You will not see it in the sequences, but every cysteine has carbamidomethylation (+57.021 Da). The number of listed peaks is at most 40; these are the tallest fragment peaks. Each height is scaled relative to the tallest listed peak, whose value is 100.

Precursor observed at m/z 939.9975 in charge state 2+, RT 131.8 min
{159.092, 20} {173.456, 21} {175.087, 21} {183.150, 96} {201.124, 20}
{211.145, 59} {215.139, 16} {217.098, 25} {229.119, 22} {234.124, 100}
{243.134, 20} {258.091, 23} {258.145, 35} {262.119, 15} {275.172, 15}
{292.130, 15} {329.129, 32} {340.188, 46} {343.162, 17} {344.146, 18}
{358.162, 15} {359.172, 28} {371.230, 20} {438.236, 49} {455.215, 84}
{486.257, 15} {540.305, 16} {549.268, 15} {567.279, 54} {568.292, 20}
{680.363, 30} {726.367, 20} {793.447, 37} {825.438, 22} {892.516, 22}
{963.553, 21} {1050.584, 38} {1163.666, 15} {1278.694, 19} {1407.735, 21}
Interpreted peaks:
183.150 → PL-CO internal
201.124 → LS internal
211.145 → PL internal
215.139 → LE-CO internal
229.119 → DL internal
234.124 → a2
243.134 → LE internal
258.145 → y2-NH3
262.119 → b2
275.172 → y2
292.130 → YQ internal
340.188 → PLE internal
358.162 → LED internal
359.172 → b3
371.230 → LSAV internal
438.236 → y3
455.215 → PLED internal
549.268 → y4-H2O
567.279 → y4
680.363 → y5
793.447 → y6
892.516 → y7
963.553 → y8
1050.584 → y9
1163.666 → y10
1278.694 → y11
1407.735 → y12
Shortlist: {"NFPLEDLSAVLIEYQK": "secure, 99%"}
Mods: none | Molecular formula: C87H135N19O27 | Calculated monoisotopic mass: 1877.9775 Da | Matched intensity: 77% | Bonds covered: 13 of 15 | Taxon: Fusobacterium nucleatum | Precursor neutral mass: 1877.980 Da | Order taken from the database: N1-F2, Q15-K16

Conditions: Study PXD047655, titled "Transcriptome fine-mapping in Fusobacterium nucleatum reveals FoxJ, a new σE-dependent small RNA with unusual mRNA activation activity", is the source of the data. The biological source of the sample is Fusobacterium nucleatum subsp. nucleatum ATCC 23726. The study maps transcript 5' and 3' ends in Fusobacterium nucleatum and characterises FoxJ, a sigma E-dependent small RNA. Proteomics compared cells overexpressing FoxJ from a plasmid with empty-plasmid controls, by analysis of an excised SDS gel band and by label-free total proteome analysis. The sample: strain: ATCC 23726; material: cells; genome: NZ_CP028109.1. Protein cleavage by trypsin. Run on Orbitrap Fusion, fragmented with HCD.